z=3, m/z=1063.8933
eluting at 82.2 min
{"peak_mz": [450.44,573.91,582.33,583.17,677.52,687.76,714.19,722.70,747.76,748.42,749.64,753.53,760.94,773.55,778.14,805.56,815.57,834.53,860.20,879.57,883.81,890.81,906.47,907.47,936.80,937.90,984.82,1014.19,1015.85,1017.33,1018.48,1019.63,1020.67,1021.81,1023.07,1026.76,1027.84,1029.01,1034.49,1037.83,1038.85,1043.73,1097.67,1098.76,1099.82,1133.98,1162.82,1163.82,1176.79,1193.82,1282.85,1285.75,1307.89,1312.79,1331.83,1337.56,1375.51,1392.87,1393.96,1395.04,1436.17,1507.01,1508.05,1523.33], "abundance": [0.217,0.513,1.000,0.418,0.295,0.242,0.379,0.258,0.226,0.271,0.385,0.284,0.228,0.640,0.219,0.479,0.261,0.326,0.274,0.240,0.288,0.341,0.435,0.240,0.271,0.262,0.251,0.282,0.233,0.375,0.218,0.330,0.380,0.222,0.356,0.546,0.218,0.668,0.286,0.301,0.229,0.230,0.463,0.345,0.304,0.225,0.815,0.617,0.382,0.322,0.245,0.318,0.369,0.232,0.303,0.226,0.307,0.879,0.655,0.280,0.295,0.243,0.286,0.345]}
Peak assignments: 450.44 y(3) | 677.52 y(5) | 748.42 y(6) | 753.53 y(15)^2 or b(7)-H2O | 805.56 y(7) | 906.47 y(8) | 907.47 y(8) 13C | 984.82 b(9) | 1014.19 b(19)^2 | 1019.63 y(9) | 1097.67 b(10) | 1098.76 b(10) 13C | 1312.79 b(12) | 1392.87 y(14) | 1393.96 y(14) 13C
Likeliest peptide: AAC(+57.02)NLLQRGITNLC(+57.02)VIGGDGSLTGANLFRK, highly likely
Formula: C135H229N43O42S2; Calculated mass: 3188.6547 Da; Error: +1.1 ppm; Matched intensity: 25%; Cleavages seen: 11 of 29; Taxon: Homo sapiens; Residues whose order the peaks leave open: A1-G9, T11-N12, L13-I16, G17-D19, G20-S21, N26-L27, F28-K30

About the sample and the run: organism=Homo sapiens. Sample details: strain: 38HK (HPV38 E6/E7-transformed keratinocytes); material: nuclear protein extract; extract: tandem affinity purification (IgG then calmodulin). The digesting enzyme was trypsin. Precursors were fragmented using CID; instrument: LTQ Orbitrap Elite. MS2 resolution: low (0.5 m/z tolerance).